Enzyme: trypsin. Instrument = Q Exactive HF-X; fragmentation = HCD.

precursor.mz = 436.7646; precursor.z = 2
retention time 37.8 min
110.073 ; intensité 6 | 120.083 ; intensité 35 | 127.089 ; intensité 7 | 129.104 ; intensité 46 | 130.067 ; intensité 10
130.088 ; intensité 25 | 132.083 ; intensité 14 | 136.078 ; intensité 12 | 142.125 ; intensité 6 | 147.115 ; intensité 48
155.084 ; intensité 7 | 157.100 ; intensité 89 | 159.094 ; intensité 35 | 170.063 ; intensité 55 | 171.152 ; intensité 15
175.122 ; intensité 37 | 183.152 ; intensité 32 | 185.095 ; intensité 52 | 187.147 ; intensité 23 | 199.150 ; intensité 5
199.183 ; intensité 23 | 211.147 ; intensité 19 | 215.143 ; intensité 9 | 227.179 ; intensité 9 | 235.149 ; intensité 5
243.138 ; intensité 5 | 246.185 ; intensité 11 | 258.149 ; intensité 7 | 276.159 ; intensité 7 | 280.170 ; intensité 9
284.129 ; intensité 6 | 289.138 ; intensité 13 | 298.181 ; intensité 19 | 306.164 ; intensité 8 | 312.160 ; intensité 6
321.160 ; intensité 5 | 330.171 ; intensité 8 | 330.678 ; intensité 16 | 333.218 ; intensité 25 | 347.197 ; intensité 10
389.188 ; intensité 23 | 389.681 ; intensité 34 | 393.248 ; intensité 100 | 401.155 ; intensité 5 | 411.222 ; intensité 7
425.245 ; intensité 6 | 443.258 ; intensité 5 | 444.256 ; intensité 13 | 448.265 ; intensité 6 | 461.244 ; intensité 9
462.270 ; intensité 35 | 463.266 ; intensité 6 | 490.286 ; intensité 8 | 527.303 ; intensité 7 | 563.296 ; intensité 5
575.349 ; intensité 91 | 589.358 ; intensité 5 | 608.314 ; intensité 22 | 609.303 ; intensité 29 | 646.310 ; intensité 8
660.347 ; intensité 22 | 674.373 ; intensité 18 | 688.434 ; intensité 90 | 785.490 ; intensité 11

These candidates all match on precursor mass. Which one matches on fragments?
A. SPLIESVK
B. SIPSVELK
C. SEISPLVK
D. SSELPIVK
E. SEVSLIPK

A = SPLIESVK. Compare the matched b and y ions: 9 for A, 5 for B, 5 for C, 4 for D and 3 for E.

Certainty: confident
Fragment matches: 129.104 -> y1-H2O | 130.088 -> y1-NH3 | 147.115 -> y1 | 157.100 -> a2 | 183.152 -> PL-CO internal | 185.095 -> b2 | 199.183 -> LI-CO internal | 211.147 -> PL internal | 215.143 -> IE-CO internal | 227.179 -> LI internal | 243.138 -> IE internal | 246.185 -> y2 | 280.170 -> b3-H2O | 298.181 -> b3 | 312.160 -> IES-H2O internal | 330.171 -> IES internal | 333.218 -> y3 | 393.248 -> y7++ | 443.258 -> LIES internal | 444.256 -> y4-H2O | 575.349 -> y5 | 688.434 -> y6 | 785.490 -> y7